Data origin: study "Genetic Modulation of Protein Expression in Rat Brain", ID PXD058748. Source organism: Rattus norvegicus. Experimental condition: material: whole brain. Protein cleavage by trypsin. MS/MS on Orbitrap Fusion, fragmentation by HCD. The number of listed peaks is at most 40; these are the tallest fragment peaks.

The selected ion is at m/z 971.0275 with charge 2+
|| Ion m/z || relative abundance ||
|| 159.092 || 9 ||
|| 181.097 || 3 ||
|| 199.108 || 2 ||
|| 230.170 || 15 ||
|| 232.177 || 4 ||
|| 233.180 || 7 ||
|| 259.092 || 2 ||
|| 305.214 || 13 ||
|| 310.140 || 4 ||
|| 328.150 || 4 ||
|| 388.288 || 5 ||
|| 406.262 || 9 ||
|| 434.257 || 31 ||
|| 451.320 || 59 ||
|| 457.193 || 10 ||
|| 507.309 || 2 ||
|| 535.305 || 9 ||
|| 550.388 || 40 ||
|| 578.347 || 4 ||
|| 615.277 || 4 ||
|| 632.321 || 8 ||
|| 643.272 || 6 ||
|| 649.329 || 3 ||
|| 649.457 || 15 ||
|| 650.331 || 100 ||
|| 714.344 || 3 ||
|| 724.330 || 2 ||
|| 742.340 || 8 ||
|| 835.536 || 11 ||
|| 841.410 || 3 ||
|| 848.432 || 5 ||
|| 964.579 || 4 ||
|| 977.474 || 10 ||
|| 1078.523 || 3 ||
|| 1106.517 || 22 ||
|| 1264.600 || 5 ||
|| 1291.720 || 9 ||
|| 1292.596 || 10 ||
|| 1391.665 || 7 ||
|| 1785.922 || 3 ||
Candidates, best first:
* [+304.2071]-ETDPTEEWVVK[+304.2071] - very high
Modified residues: a TMTpro tag on the N-terminus and a TMTpro tag on K11; Molecular formula: C75[13C]14H139N15[15N]4O28; Monoisotopic mass: 1940.0388 Da; Intensity explained: 89%; Bonds covered: 9 of 10; Protein match: Reticulon-3 (Rtn3, Q6RJR6); Protein's organism: Rattus norvegicus; Measured neutral mass: 1940.040 Da; Order not fixed by the main ion series: P4-T5
Ions assigned: Imm-W at 159.09; int(PT-H2O) at 181.10; int(PT) at 199.11; int(EE) at 259.09; cleaved tag at 305.21; int(PTE-H2O) at 310.14; int(PTE) at 328.15; a1 at 406.26; b1 at 434.26; y1 at 451.32; int(PTEE) at 457.19; a2 at 507.31; b2 at 535.31; y2 at 550.39; b3-H2O at 632.32; int(PTEEW) at 643.27; y3 at 649.46; b3 at 650.33; int(PTEEWV) at 742.34; y4 at 835.54; b5 at 848.43; y5 at 964.58; b6 at 977.47; a7 at 1078.52; b7 at 1106.52; a8 at 1264.60; y8 at 1291.72; b8 at 1292.60; b9 at 1391.67